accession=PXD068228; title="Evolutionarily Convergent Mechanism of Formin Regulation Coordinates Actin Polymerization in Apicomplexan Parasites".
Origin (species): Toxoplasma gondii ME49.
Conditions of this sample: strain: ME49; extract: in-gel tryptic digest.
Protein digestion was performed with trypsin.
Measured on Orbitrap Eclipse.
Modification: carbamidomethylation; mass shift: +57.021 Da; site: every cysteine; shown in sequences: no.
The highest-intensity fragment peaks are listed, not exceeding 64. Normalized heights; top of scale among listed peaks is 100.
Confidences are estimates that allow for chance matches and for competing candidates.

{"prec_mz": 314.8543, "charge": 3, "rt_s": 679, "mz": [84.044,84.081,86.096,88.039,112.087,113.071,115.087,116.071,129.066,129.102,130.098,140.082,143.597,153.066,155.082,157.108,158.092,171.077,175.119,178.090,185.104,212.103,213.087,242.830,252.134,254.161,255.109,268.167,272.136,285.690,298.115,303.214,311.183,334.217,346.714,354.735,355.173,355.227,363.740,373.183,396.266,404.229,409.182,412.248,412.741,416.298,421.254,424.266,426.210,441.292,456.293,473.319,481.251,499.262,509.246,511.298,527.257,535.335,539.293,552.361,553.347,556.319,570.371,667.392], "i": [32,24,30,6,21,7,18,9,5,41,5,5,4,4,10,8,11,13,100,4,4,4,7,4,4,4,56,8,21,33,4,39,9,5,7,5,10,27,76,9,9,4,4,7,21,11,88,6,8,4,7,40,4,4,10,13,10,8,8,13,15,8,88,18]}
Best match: TDRPGLKR
Estimated confidence: firm, 99%
PTMs: none
Formula: C39H71N15O12
Calculated mass: 941.5407 Da
Protein match: Dense granule protein 3 (GRA3, B6KEU8)
Residues: 130-137
Neutral mass: 941.541 Da
Residues whose order the peaks leave open: none
Explained peaks: y1 at 175.119, y7 2+ at 421.254, y5 at 570.371, y6 2+ at 363.740, y4 at 473.319, y2 at 303.214, y5 2+ at 285.690, imm(L/I) at 86.096, y6-NH3 2+ at 355.227, imm(K-NH3) at 84.081, y7-NH3 2+ at 412.741, imm(R-NH3) at 112.087, internal DR at 272.136, y5-NH3 at 553.347, y1-NH3 at 158.092, y3 at 416.298, b5 at 527.257, b5-H2O at 509.246, internal PG at 155.082, b3-H2O at 355.173, internal RPG at 311.183, b3 at 373.183, internal PGL at 268.167, internal DRPG at 426.210, y1-H2O at 157.108, y7-H2O 2+ at 412.248, y4-NH3 at 456.293, imm(D) at 88.039, internal RPGL at 424.266, b3-H2O 2+ at 178.090, y2-NH3 2+ at 143.597, y6 3+ at 242.830, internal RP at 254.161, a5 at 499.262